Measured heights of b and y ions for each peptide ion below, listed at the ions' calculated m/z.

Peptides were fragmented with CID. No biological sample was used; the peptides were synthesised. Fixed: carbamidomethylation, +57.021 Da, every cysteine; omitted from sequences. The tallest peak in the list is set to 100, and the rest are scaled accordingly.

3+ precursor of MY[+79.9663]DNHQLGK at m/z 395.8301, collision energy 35
147.113 4 y1;
204.134 5 y2;
223.142 2 y4(2+);
291.672 5 y5(2+);
317.218 13 y3;
348.693 63 y6(2+);
371.107 17 b5(2+);
375.077 13 b2;
406.206 8 y7(2+);
435.136 16 b6(2+);
445.277 15 y4;
490.104 33 b3;
491.678 11 b7(2+);
520.189 14 b8(2+);
527.721 100 y8(2+);
582.336 2 y5;
604.147 2 b4;
741.206 3 b5

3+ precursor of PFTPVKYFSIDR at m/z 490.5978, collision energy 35
175.119 9 y1;
245.128 28 b2;
245.635 3 y4(2+);
290.146 4 y2;
319.169 2 y5(2+);
335.700 2 b6(2+);
346.176 22 b3;
400.701 16 y6(2+);
403.230 80 y3;
417.231 9 b7(2+);
443.229 2 b4;
464.748 13 y7(2+);
490.262 3 y4;
490.766 1 b8(2+);
514.282 7 y8(2+);
542.297 8 b5;
562.809 56 y9(2+);
590.824 1 b10(2+);
613.332 100 y10(2+);
637.330 28 y5;
648.337 8 b11(2+);
670.392 10 b6;
686.867 19 y11(2+);
800.394 20 y6;
928.489 4 y7

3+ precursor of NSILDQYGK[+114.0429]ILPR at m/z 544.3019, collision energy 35
175.119 1 y1;
202.082 7 b2;
272.172 18 y2;
315.166 24 b3;
370.742 5 y5(2+);
385.256 17 y3;
399.253 10 y6(2+);
428.250 5 b4;
480.785 6 y7(2+);
498.340 18 y4;
567.283 3 b9(2+);
602.328 38 y9(2+);
623.825 3 b10(2+);
658.870 100 y10(2+);
671.336 5 b6;
680.367 1 b11(2+);
715.412 53 y11(2+);
758.928 10 y12(2+);
797.499 3 y6;
834.399 1 b7;
960.562 1 y7